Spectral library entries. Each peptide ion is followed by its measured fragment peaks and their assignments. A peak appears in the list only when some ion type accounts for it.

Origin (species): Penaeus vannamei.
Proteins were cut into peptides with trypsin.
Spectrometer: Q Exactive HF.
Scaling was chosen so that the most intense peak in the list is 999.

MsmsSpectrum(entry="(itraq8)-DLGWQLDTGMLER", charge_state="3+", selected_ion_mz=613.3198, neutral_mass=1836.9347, ms2={
    101.071: (135, "imm(Q)"),
    102.055: (130, "imm(E)"),
    159.091: (999, "imm(W)"),
    175.119: (361, "y1+"),
    417.246: (88, "y3+"),
    420.238: (463, "b1+"),
    533.320: (220, "b2+"),
    590.341: (913, "b3+"),
    605.306: (240, "y5+"),
    706.354: (464, "y6+"),
    748.428: (205, "a4+"),
    776.423: (214, "b4+"),
    821.378: (407, "y7+"),
    904.479: (179, "b5+"),
    934.466: (306, "y8+"),
    1045.499: (100, "y9-NH3+")
})
Match probability: 99%

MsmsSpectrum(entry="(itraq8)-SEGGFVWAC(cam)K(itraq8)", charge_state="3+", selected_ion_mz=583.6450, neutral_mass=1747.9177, ms2={
    133.043: (91, "imm(C(cam))"),
    159.091: (999, "imm(W)"),
    306.176: (115, "y2++"),
    426.224: (84, "y4-NH3++"),
    451.315: (639, "y1+"),
    521.286: (106, "b2+"),
    611.347: (398, "y2+"),
    635.328: (363, "b4+"),
    682.384: (330, "y3+"),
    782.396: (591, "b5+"),
    853.474: (84, "a6+"),
    868.464: (115, "y4+"),
    881.464: (378, "b6+")
})
Match probability: 99%

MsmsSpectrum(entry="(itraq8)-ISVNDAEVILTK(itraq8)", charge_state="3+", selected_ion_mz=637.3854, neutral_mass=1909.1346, ms2={
    102.055: (186, "imm(E)"),
    185.165: (97, "internal VI-CO"),
    199.181: (105, "internal IL-CO"),
    201.087: (73, "internal AE"),
    201.123: (43, "internal EV-CO"),
    213.160: (52, "internal VI"),
    215.139: (44, "internal LT"),
    227.175: (44, "internal IL"),
    229.119: (42, "internal EV"),
    230.078: (70, "internal ND"),
    305.209: (206, "intact tag"),
    324.222: (46, "y3-H2O++"),
    416.179: (99, "internal SVND"),
    418.294: (523, "b1+"),
    451.316: (807, "y1+"),
    487.315: (40, "b2-H2O+"),
    505.326: (119, "b2+"),
    552.364: (872, "y2+"),
    586.384: (75, "b3-H2O+"),
    604.398: (141, "b3+"),
    647.436: (85, "y3-H2O+"),
    665.448: (553, "y3+"),
    718.441: (94, "b4+"),
    778.533: (246, "y4+"),
    833.465: (335, "b5+"),
    877.598: (41, "y5+"),
    904.501: (261, "b6+"),
    1005.548: (55, "a7+"),
    1033.546: (999, "b7+"),
    1132.614: (416, "b8+"),
    1245.698: (46, "b9+")
})
Match probability: 99%